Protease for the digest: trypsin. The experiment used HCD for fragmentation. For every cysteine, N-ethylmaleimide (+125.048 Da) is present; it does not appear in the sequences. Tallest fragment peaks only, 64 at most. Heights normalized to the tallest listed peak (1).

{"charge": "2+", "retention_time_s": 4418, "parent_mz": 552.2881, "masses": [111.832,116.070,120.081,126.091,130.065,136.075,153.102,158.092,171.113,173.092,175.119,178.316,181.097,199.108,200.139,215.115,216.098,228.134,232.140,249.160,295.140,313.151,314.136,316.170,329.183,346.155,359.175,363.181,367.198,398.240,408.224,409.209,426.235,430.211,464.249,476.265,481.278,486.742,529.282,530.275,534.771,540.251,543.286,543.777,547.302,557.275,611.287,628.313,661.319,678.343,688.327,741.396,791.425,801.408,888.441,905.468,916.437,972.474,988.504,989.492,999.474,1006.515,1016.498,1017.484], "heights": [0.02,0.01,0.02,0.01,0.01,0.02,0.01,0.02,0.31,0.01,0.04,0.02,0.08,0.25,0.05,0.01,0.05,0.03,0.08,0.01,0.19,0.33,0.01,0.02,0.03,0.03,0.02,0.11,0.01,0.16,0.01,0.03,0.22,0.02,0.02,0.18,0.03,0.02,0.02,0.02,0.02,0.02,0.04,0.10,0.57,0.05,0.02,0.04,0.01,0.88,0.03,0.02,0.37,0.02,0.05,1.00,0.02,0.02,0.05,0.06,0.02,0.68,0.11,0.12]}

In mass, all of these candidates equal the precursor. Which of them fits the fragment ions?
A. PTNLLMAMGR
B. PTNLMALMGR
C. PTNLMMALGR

Candidate B: PTNLMALMGR. Number of matched b and y ions: 11 for A, 15 for B and 12 for C.

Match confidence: very high, 99%
Fragment matches: y1 (175.119), y2 (232.140), y3 (363.181), y4 (476.265), y5 (547.302), y6 (678.343), y7 (791.425), y8 (905.468), y9 (1006.515), b2 (199.108), b3 (313.151), b4 (426.235), b5 (557.275), b6 (628.313), b7 (741.396), y1-NH3 (158.092), y2-NH3 (215.115), y3-NH3 (346.155), y5-NH3 (530.275), y6-NH3 (661.319), y8-NH3 (888.441), y9-H2O (988.504), y9-NH3 (989.492), b2-H2O (181.097), b3-H2O (295.140), b4-H2O (408.224), b4-NH3 (409.209), b5-NH3 (540.251), b6-NH3 (611.287), a2 (171.113), a4 (398.240), a5 (529.282), precursor-H2O^2+ (543.286), precursor-NH3^2+ (543.777), int NL-CO (200.139), int TN (216.098), int NL (228.134), int LMA (316.170), int TNL (329.183), int NLM (359.175), int NLMA (430.211)